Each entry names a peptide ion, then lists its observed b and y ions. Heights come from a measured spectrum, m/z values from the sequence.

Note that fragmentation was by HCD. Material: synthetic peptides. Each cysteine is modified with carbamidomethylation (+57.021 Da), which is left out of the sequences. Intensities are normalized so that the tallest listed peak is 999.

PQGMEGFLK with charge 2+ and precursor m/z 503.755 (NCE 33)
147.113	470	y1+
226.119	579	b2+
260.197	270	y2+
283.140	130	b3+
407.265	60	y3+
414.181	60	b4+
455.229	20	y8++
464.287	250	y4+
543.223	60	b5+
593.329	150	y5+
600.245	90	b6+
724.370	70	y6+
747.313	80	b7+
781.391	999	y7+
860.397	20	b8+
909.450	340	y8+

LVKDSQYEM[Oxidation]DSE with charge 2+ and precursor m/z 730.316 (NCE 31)
148.060	959	y1+
213.160	639	b2+
235.092	999	y2+
456.282	270	b4+
482.243	90	b8++
497.155	440	y4+
543.314	180	b5+
555.760	70	b9++
613.274	150	b10++
626.197	200	y5+
656.790	60	b11++
671.372	519	b6+
789.261	140	y6+
834.436	400	b7+
963.478	470	b8+
1110.514	200	b9+
1225.541	330	b10+
1247.473	559	y10+
1346.542	100	y11+

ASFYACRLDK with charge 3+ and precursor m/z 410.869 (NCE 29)
147.113	210	y1+
159.076	260	b2+
262.140	90	y2+
346.181	20	y5++
375.224	20	y3+
381.700	330	y6++
463.232	819	y7++
531.325	80	y4+
536.766	310	y8++
580.282	220	y9++
691.356	360	y5+
762.393	999	y6+
925.456	559	y7+
1072.524	10	y8+

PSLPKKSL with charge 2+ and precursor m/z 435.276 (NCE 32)
132.102	160	y1+
185.092	490	b2+
219.134	210	y2+
286.692	70	y5++
298.176	80	b3+
326.213	90	b6++
343.234	40	y6++
347.229	330	y3+
369.729	30	b7++
386.750	40	y7++
475.324	90	y4+
572.377	999	y5+
651.419	40	b6+
685.461	200	y6+
772.493	260	y7+

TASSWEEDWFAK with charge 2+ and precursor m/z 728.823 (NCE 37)
147.113	250	y1+
173.092	999	b2+
218.150	420	y2+
260.124	140	b3+
347.156	20	b4+
365.218	480	y3+
551.298	420	y4+
666.325	240	y5+
795.367	290	y6+
924.410	360	y7+
1110.489	140	y8+
1197.521	60	y9+
1284.553	110	y10+

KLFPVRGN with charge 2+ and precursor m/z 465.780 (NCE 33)
133.061	88	y1+
242.186	162	b2+
271.656	118	y5++
345.190	88	y6++
346.183	29	y3+
371.242	162	b6++
389.255	147	b3+
445.252	73	y4+
542.305	999	y5+
689.373	970	y6+
802.457	397	y7+

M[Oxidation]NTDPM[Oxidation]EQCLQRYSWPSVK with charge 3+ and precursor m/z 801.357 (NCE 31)
147.113	229	y1+
246.181	114	y2+
262.086	614	b2+
333.213	62	y3+
363.133	146	b3+
430.266	677	y4+
478.160	187	b4+
511.775	31	y8++
575.804	42	y9++
616.345	52	y5+
632.346	42	y10++
703.377	52	y6+
712.361	83	y11++
776.390	125	y12++
840.912	166	y13++
866.441	62	y7+
914.429	125	y14++
962.956	999	y15++
1020.469	187	y16++
1022.542	52	y8+
1070.993	135	y17++
1150.600	31	y9+

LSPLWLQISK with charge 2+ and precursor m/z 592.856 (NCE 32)
147.113	70	y1+
201.123	180	b2+
234.145	130	y2+
298.176	40	b3+
347.229	80	y3+
411.260	20	b4+
444.271	10	y7++
475.287	120	y4+
492.797	999	y8++
536.313	70	y9++
588.372	250	y5+
597.340	20	b5+
774.451	869	y6+
838.482	30	b7+
887.535	280	y7+
984.588	320	y8+

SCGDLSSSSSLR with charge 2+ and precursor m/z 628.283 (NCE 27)
175.119	50	y1+
248.070	689	b2+
288.203	20	y2+
305.091	90	b3+
375.235	50	y3+
420.118	370	b4+
462.267	90	y4+
533.202	170	b5+
549.299	170	y5+
584.767	160	y11++
620.234	50	b6+
636.331	480	y6+
707.266	10	b7+
723.363	999	y7+
836.447	370	y8+
951.474	160	y9+
1008.496	969	y10+